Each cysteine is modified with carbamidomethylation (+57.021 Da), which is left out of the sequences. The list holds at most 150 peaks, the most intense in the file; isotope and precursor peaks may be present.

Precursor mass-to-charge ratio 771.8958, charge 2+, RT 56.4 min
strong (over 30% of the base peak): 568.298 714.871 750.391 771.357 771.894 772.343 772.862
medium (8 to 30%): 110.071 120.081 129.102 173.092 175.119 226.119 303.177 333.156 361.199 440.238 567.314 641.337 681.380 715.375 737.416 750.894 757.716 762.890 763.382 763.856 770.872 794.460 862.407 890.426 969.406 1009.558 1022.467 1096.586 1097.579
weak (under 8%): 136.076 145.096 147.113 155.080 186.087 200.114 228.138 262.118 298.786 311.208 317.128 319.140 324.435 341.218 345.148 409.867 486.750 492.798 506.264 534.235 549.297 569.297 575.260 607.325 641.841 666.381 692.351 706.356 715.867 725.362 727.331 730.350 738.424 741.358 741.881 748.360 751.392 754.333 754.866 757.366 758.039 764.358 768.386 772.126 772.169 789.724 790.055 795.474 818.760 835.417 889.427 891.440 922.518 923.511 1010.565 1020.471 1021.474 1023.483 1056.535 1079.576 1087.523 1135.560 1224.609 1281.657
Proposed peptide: [Carbamyl]-AFGQSSQLIQHQR, 99%
Monoisotopic mass: 1541.7699 Da | Error: +4.6 ppm | Protein match: Zinc finger protein GLI4 (GLI4, P10075) | Precursor neutral mass: 1541.777 Da | Residues whose order the peaks leave open: none
Peak labels: precursor²⁺ = 771.89, y12²⁺ = 714.87, y4 = 568.30, y9 = 1096.59, y3 = 440.24, y5 = 681.38, y12²⁺ isotope = 715.38, immonium F = 120.08, precursor-NH3²⁺ = 763.38, y2 = 303.18, y1 = 175.12, y9 isotope = 1097.58, y8 = 1009.56, FGQ internal = 333.16, y11²⁺ = 641.34, precursor-H2O²⁺ = 762.89, immonium H = 110.07, b8 = 862.41, y6 = 794.46, y11²⁺ isotope = 641.84, y12-NH3²⁺ = 706.36, b2 = 262.12, b3 = 319.14, y8 isotope = 1010.57, y4 isotope = 569.30, y11 = 1281.66, GQ internal = 186.09, y7 = 922.52, b5 = 534.24

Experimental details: This one is from Homo sapiens. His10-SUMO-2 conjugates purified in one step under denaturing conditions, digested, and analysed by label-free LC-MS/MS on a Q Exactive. The sample: strain: U2OS; extract: His10-SUMO-2 conjugate purification (denaturing). Proteins were digested with trypsin. Peptide fragmentation: HCD.